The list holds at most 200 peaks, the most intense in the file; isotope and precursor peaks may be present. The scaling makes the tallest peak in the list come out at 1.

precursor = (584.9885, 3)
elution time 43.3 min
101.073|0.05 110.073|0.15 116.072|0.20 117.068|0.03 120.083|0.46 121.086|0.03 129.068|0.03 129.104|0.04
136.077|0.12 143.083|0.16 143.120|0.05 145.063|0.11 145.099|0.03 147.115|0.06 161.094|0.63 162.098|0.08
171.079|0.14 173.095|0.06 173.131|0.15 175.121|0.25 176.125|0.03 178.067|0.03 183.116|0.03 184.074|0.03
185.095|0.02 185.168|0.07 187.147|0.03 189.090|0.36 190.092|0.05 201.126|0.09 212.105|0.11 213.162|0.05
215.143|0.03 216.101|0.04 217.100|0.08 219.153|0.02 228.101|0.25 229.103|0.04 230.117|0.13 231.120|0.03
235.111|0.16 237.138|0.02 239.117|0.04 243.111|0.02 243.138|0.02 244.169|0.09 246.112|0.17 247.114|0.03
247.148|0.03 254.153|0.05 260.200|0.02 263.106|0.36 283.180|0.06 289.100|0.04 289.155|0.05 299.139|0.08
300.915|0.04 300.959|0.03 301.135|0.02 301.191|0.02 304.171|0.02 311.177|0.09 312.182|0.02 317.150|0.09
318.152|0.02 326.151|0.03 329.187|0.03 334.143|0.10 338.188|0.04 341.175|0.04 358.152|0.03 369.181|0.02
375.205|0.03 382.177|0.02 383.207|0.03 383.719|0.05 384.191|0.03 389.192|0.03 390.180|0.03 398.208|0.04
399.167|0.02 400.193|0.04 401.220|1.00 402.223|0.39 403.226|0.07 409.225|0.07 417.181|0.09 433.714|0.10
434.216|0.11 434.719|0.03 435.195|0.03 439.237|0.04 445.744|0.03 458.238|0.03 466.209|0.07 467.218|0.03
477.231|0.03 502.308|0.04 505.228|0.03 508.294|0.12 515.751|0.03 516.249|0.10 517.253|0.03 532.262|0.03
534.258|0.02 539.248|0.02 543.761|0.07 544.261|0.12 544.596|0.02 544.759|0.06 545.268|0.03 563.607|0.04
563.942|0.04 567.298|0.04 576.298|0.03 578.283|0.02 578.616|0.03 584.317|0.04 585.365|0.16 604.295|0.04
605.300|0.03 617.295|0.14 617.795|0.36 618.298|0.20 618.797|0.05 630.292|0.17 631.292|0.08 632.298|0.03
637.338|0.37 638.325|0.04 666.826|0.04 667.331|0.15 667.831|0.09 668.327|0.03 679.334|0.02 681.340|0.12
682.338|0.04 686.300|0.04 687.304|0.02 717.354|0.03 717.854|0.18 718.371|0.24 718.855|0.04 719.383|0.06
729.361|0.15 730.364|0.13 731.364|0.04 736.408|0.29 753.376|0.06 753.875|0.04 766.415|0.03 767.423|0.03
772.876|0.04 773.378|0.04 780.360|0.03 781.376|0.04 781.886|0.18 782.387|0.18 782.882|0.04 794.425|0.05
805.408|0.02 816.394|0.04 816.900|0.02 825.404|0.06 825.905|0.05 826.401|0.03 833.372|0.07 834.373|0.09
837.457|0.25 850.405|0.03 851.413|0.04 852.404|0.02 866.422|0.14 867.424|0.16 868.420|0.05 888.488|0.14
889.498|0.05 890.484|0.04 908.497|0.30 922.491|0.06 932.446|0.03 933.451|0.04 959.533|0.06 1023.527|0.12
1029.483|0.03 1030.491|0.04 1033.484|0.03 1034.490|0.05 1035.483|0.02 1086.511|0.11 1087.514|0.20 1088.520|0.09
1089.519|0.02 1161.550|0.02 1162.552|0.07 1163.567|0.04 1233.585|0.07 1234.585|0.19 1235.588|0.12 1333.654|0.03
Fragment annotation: 147.12 (y(1) +K) | 260.20 (y(2) +L) | 502.31 (y(4) +NQ) | 718.37 (y(6) +TD) | 888.49 (y(8) +GL) | 959.53 (y(9) +A) | 189.09 (b(2) +TS) | 326.15 (b(3) +H) | 439.24 (b(4) +I) | 567.30 (b(5) +Q) | 681.34 (b(6) +N) | 341.18 (b(6)^2+) | 794.43 (b(7) +L) | 922.49 (b(9) +AG) | 129.10 (y(1)-18) | 171.08 (b(2)-18) | 161.09 (a(2)) | 101.07 (Imm-Q) | 110.07 (Imm-H) | 162.10 (a(2) 13C) | 190.09 (b(2) 13C) | 682.34 (b(6) 13C) | 889.50 (y(8) 13C)
Proposed sequence: TSHIQNLAGLTDNQLK
Conf.: very high
Close rivals: none
Formula: C74H125N23O26
Mass error: +15.4 ppm
Matched intensity: 15%
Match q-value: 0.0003
Protein's organism: Carnobacterium maltaromaticum
Neutral mass: 1751.944 Da
Apparently also in the isolation window: FDATVEVAYR, charge 2, m/z 585.80; its peaks: 175.12 (y(1)) | 263.11 (b(2)) | 334.14 (b(3)) | 338.19 (y(2)) | 409.23 (y(3)) | 435.20 (b(4)) | 508.29 (y(4)) | 637.34 (y(5)) | 736.41 (y(6)) | 837.46 (y(7)) | 908.50 (y(8)) | 1023.53 (y(9))

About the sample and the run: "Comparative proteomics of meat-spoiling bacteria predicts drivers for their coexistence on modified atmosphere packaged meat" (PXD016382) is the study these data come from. Recorded for this sample: material: bacterial cells; medium: meat simulation medium; time: exponential growth phase. Protease for the digest: trypsin. For these measurements the instrument was Q Exactive HF-X and fragmentation was done by HCD.